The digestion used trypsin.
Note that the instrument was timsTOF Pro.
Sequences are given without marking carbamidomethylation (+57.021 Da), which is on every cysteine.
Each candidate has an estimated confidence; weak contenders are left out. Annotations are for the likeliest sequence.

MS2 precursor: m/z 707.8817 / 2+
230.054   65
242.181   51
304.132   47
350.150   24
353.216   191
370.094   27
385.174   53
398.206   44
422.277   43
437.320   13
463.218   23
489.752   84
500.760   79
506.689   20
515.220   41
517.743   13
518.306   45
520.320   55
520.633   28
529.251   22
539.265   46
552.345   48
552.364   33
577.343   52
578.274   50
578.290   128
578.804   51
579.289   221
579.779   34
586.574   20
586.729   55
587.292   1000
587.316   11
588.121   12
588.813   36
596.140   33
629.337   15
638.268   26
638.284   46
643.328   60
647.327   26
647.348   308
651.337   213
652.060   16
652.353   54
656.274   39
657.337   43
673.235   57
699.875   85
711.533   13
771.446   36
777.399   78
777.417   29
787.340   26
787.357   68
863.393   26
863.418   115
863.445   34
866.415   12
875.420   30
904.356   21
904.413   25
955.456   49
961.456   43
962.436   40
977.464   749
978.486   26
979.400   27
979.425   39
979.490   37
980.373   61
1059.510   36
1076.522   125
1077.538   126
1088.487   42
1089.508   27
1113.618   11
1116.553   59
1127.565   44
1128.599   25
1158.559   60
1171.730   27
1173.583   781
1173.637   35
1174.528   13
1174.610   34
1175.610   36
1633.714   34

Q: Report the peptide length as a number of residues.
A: Its length is 12 residues.

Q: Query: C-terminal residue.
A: Arginine (R).

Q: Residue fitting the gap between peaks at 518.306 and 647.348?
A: The residue mass of glutamate (E) is 129.043, which matches the gap of 129.042.

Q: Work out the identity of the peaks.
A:
587.29,y10²⁺
1173.58,y10
977.46,y8
647.35,y5
651.34,y11²⁺
578.29,y10-H2O²⁺
1076.52,y9
863.42,y7
242.18,b2
552.35,b5
518.31,y4
1127.57,b10
1059.51,y9-NH3
629.34,y5-H2O

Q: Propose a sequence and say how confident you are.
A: LKPVNSEEMVLR
Reliability: 0.99

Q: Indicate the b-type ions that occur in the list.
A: b2, b5 and b10.

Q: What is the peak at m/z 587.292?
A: The peak at m/z 587.292 is the ion y10²⁺, which here means the last 10 residues (PVNSEEMVLR), charge 2+.